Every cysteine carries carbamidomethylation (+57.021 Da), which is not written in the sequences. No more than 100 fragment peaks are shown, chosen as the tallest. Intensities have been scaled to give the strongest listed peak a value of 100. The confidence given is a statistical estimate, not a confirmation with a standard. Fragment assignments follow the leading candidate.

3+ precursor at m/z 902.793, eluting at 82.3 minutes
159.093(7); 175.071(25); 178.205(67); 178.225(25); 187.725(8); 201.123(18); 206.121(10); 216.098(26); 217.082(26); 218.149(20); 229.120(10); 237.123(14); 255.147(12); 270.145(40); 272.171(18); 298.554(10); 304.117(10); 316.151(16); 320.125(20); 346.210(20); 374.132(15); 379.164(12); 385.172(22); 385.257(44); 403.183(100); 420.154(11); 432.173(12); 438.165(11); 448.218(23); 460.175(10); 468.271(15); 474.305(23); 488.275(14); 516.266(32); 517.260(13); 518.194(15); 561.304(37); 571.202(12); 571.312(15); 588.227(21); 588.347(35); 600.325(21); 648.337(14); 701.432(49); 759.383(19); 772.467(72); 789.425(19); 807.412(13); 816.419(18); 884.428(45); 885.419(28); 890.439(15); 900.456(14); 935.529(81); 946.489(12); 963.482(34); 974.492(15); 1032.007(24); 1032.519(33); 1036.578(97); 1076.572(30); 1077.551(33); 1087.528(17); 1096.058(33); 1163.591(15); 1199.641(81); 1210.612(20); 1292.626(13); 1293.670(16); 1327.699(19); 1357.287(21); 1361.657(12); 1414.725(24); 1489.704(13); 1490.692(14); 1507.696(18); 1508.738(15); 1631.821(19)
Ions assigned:
ion	m/z
y2+ +AK	218.15
y3+ +Q	346.21
y4+ +K	474.31
y5+ +N	588.35
y6+ +L	701.43
y7+ +A	772.47
y8+ +Y	935.53
y8++	468.27
y9+ +T	1036.58
y10+ +Y	1199.64
y10++	600.33
y11+ +Q	1327.70
y12+ +S	1414.73
y17++	974.49
y18++ +N[+0.9840]	1032.01
y19++ +K	1096.06
b2+ +SS	175.07
b4+ +ID	403.18
b5+ +I	516.27
b7+ +KN[+0.9840]	759.38
b8+ +G	816.42
b9+ +F	963.48
b10+ +I	1076.57
b11+ +S	1163.59
b12+ +E	1292.63
y2-NH3+	201.12
y5-NH3+	571.31
y19-NH3++	1087.53
b3-H2O+	270.15
b4-H2O+	385.17
b13-H2O+	1361.66
b14-H2O+	1489.70
b14-NH3+	1490.69
a5+	488.28
int(SQ)	216.10
int(SE)	217.08
int(ID)	229.12
int(SID)	316.15
int(N[+0.9840]GF)	320.13
int(SQY)	379.16
int(SESQ)	432.17
int(KN[+0.9840]GF)	448.22
Sequence: SSIDIKN[+0.9840]GFISESQYTYALNKQAK, probability 0.99
Mods: deamidation on N7
Formula: C120H188N30O41
Monoisotopic mass: 2705.3548 Da
Share of listed intensity explained: 63%
Bonds covered: 20 of 23
Taxon: Macaca mulatta
Measured neutral mass: 2705.357 Da

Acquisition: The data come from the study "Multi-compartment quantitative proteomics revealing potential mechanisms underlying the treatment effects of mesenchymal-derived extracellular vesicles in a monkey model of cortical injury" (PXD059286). The sample is from Macaca mulatta. The digestion used trypsin. Instrument: Orbitrap Fusion Lumos (fragmentation by HCD).